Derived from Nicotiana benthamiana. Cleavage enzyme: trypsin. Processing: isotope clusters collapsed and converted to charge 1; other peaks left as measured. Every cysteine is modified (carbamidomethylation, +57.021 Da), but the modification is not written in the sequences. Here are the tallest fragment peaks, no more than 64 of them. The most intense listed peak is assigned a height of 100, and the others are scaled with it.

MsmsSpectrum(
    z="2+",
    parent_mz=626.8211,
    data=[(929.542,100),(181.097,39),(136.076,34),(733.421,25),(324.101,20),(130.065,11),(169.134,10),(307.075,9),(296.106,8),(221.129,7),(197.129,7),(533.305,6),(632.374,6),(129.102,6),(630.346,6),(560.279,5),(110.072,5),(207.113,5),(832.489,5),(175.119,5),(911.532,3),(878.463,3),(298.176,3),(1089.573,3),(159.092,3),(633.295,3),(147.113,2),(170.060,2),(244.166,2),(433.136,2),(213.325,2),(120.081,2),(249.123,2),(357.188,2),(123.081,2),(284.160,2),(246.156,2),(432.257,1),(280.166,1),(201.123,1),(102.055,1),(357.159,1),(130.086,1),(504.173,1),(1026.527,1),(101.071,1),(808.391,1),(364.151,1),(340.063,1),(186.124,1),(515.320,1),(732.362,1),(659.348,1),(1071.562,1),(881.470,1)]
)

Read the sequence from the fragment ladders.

For precursor m/z 626.8211 and charge 2+: neutral mass 1251.628 Da.

Series: y; read from: C-terminus; start: water plus a proton (19.018):
y1 175.119: +156.101 = R
y? 432.257: +257.138 = a gap that fits E + K, or R + T (order open)
y? 533.305: +101.048 = T
y? 632.374: +99.069 = V
y? 733.421: +101.047 = T
y? 832.489: +99.068 = V
y? 929.542: +97.053 = P
y? 1089.573: +160.031 = C(+57.02)
Step from the final y ion to the whole peptide (MH+): 163.06 = Y

Combined: YCPVTVT(257.138 Da)R. These steps give only the mass of each gap.

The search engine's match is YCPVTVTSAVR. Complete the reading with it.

The gap of 257.138 is SAV, calculated 257.138.
Total: 1251.628 Da calculated, 1251.628 Da from the precursor.

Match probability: 99%
Annotation:
- 136.076: imm. Y
- 169.134: internal PV-CO
- 175.119: y1
- 197.129: internal PV
- 201.123: internal VT
- 280.166: internal PVT-H2O
- 296.106: a2
- 298.176: internal PVT
- 324.101: b2
- 357.159: internal CPV
- 432.257: y4
- 533.305: y5
- 632.374: y6
- 733.421: y7
- 832.489: y8
- 911.532: y9-H2O
- 929.542: y9
- 1071.562: y10-H2O
- 1089.573: y10